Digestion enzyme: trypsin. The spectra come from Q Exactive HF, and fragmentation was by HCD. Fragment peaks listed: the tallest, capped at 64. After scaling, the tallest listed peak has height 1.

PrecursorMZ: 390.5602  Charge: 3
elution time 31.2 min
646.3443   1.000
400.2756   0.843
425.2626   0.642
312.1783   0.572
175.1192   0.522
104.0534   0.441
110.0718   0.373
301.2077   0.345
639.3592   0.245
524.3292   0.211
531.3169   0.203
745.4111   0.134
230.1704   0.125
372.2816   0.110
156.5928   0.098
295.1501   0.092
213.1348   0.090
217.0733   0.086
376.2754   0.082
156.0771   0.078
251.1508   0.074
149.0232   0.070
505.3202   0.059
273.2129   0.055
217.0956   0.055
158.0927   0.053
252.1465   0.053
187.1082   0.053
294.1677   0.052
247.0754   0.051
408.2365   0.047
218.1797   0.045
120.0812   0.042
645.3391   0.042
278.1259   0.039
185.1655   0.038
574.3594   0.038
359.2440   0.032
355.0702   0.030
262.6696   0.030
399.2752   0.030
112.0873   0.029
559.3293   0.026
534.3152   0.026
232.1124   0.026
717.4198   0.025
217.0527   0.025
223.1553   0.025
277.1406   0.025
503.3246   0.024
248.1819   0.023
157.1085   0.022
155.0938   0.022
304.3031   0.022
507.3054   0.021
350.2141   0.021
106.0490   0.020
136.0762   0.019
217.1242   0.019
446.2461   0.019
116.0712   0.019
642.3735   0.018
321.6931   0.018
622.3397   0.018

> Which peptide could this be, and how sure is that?
[TMT6plex]-AVMDVLHR 99%

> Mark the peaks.
104.0534 → imm M
110.0718 → imm H
112.0873 → imm R-17
156.5928 → y2^2
157.1085 → y1-18
158.0927 → y1-17
175.1192 → y1
213.1348 → y3^2
223.1553 → internal LH-28
230.1704 → tag ion
247.0754 → internal MD
251.1508 → internal LH
262.6696 → y4^2
273.2129 → a1
294.1677 → y2-18
295.1501 → y2-17
301.2077 → b1
312.1783 → y2
372.2816 → a2
400.2756 → b2
408.2365 → y3-17
425.2626 → y3
503.3246 → a3
507.3054 → y4-17
524.3292 → y4
531.3169 → b3
639.3592 → y5
646.3443 → b4
717.4198 → a5
745.4111 → b5

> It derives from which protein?
Pyridoxal kinase (Pdxk, O35331), residues 170 to 177; the same sequence is also encoded elsewhere (other genes: 1).

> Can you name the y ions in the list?
y1, y2, y3, y4 and y5.

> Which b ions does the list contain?
b1, b2, b3, b4 and b5.